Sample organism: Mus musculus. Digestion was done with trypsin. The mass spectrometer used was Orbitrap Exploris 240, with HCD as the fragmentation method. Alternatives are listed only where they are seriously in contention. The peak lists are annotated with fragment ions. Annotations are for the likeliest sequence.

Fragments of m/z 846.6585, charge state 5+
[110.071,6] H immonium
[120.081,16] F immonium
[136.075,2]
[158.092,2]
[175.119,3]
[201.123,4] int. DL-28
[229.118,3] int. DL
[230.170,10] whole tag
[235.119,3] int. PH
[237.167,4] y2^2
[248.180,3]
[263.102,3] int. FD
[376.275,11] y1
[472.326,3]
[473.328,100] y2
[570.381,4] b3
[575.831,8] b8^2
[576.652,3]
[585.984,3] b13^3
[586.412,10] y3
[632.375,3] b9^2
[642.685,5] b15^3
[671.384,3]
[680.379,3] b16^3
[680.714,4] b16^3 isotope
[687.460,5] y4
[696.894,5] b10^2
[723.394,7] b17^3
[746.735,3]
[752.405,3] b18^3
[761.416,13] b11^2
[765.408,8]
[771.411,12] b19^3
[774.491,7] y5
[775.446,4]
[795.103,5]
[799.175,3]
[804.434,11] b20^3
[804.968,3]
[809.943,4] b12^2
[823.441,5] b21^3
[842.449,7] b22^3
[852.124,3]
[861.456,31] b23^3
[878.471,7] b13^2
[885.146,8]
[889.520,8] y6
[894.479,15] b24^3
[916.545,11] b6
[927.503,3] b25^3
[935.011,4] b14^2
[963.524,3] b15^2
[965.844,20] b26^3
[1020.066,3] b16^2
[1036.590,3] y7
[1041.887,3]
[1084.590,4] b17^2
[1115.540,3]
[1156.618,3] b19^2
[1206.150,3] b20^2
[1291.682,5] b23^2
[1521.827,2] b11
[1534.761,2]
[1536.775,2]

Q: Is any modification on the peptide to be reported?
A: Yes. Present: a TMT 6/10/11-plex tag on the N-terminus and a TMT 6/10/11-plex tag on K36.

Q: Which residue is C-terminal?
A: K = lysine.

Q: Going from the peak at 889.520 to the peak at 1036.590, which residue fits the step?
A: The gap amounts to 147.070; the matching residue is phenylalanine (F) at residue mass 147.068.

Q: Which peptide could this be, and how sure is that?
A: {"(tmt)-LVQFQAPHLEEPHLGLESGVGGGVVDLNAFDSTLPK(tmt)": "99%"}

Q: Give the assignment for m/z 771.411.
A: m/z 771.411 is due to b19^3, that is, the first 19 residues (LVQFQAPHLEEPHLGLESG), charge 3+.